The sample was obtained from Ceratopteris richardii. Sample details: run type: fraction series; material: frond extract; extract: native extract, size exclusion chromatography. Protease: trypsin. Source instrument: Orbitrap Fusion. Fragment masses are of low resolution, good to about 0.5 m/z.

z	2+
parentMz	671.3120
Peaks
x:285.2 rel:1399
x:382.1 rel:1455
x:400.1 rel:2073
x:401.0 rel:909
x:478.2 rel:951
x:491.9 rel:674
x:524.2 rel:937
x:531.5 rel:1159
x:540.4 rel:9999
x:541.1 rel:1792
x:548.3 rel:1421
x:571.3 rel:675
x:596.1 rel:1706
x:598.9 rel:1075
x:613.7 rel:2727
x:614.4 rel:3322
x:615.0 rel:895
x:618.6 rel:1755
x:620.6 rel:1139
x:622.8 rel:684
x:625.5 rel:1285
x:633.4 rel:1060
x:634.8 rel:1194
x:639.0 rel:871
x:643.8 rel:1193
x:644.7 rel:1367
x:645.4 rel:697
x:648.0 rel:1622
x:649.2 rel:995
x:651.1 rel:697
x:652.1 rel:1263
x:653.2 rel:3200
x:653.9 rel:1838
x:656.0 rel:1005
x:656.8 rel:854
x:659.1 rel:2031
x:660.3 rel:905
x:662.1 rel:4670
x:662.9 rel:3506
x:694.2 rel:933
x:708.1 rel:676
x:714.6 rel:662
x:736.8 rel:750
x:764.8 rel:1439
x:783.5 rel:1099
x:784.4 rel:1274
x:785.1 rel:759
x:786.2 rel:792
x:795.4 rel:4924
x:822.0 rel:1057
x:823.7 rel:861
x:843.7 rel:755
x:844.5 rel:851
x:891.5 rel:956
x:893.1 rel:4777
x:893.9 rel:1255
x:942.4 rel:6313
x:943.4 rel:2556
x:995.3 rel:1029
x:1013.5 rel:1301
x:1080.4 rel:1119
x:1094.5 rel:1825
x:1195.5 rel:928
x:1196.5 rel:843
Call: DFHFTSEMVTK (confidence 99%)
Modified residues: none
Precursor error: +1.8 ppm
Protein match: Uncharacterized protein (KP509_06G038300, A0A8T2UJI7)
Residues: 241-251
Species: Ceratopteris richardii
Precursor neutral mass: 1340.609 Da
Stretches of unproven order: S6-E7
Peak labels: 382.1 is b3-18, 400.1 is b3, 478.2 is y4, 540.4 is y9^2, 613.7 is y10^2, 662.1 is precursor-18^2, 694.2 is y6, 795.4 is y7, 942.4 is y8, 943.4 is y8 M+1, 995.3 is b8, 1094.5 is b9, 1195.5 is b10, 1196.5 is b10 M+1